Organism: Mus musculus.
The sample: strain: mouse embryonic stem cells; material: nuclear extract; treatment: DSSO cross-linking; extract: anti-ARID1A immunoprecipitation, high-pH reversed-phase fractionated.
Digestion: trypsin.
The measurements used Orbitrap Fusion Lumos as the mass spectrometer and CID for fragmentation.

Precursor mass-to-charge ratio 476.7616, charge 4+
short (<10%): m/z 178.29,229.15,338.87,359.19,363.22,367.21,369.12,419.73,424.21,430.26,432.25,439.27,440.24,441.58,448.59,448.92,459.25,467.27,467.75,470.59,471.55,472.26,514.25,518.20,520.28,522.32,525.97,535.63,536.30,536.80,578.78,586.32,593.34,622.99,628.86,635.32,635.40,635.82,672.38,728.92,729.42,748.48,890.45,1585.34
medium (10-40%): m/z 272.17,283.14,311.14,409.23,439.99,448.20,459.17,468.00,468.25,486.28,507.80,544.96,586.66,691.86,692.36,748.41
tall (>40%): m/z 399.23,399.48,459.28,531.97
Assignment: FYHISLEHEILLHPR [secure, 99%]
Modifications: none; Formula: C90H134N24O22; Explained intensity: 70%; Bonds covered: 12 of 14; Species: Mus musculus; Precursor neutral mass: 1903.017 Da
Ion assignments:
531.97  y13+++
399.23  y13++++
399.48  y13++++ M+1
283.14  a2
272.17  y2
544.96  b13+++
692.36  b11++ M+1
691.86  b11++
486.28  y12+++
448.20  b3
586.66  y14+++ M+1
439.99  y14++++
311.14  b2
748.41  b12++
507.80  y8++
409.23  y3
672.38  y11++
448.92  y11+++ M+1
440.24  y14++++ M+1
586.32  y14+++
338.87  y8+++
635.82  b10++ M+1
448.59  y11+++
635.32  b10++
578.78  b9++
522.32  y4
472.26  precursor-H2O++++
635.40  y5
439.27  y7++
430.26  y7-H2O++
890.45  b7
748.48  y6
628.86  y10++
514.25  b8++
728.92  y12++